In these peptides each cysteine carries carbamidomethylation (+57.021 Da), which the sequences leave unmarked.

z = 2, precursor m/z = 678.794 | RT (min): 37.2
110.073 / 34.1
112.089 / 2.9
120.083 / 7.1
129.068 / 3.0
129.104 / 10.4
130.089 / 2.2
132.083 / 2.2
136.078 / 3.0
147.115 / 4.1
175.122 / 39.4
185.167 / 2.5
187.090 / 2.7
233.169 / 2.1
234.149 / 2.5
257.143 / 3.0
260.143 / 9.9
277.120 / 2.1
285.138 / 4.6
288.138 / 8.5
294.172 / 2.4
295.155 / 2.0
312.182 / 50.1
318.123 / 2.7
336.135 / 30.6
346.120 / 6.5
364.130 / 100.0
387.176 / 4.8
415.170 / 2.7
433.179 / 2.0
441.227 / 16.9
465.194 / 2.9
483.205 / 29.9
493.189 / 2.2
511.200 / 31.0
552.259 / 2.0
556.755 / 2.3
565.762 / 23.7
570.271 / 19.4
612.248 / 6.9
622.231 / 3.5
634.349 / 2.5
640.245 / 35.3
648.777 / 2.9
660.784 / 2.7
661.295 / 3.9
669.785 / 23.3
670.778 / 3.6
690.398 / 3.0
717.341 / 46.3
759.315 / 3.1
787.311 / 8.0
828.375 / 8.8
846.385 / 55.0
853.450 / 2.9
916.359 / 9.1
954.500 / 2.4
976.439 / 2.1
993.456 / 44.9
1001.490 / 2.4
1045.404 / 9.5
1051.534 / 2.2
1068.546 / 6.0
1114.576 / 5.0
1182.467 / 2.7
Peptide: (pyro)-QDHFEFEEHR, probability 99%
PTMs: cyclisation to pyroglutamate on the N-terminus; Formula: C60H77N17O20; Theoretical neutral mass: 1355.5531 Da; Backbone bonds with an ion: 8 of 9; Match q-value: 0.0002; Protein match: ABC transporter ATP-binding protein (ykpA, A0A1D2KY73); Protein positions: 72-81; Species: Brochothrix thermosphacta; Precursor neutral mass: 1355.573 Da
Identified fragments:
ion	m/z
immonium H	110.073
immonium R-17	112.089
immonium F	120.083
y1	175.122
internal HF-28	257.143
internal FE	277.120
internal HF	285.138
y2-18	294.172
y2-17	295.155
y2	312.182
a3	336.135
b3-18	346.120
b3	364.130
y3	441.227
a4	483.205
b4-18	493.189
b4	511.200
y4-18	552.259
y8-18^2	556.755
y8^2	565.762
y4	570.271
a5	612.248
b5-18	622.231
b5	640.245
prec-18^2	669.785
y5	717.341
a6	759.315
b6	787.311
y6-18	828.375
y6	846.385
b7	916.359
y7	993.456
b8	1045.404
b9	1182.467

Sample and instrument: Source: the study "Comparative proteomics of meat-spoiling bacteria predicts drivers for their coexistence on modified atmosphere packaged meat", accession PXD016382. Sample conditions: material: bacterial cells; medium: meat simulation medium; time: exponential growth phase. Digestion: trypsin. Spectra from Q Exactive HF-X, fragmentation method HCD.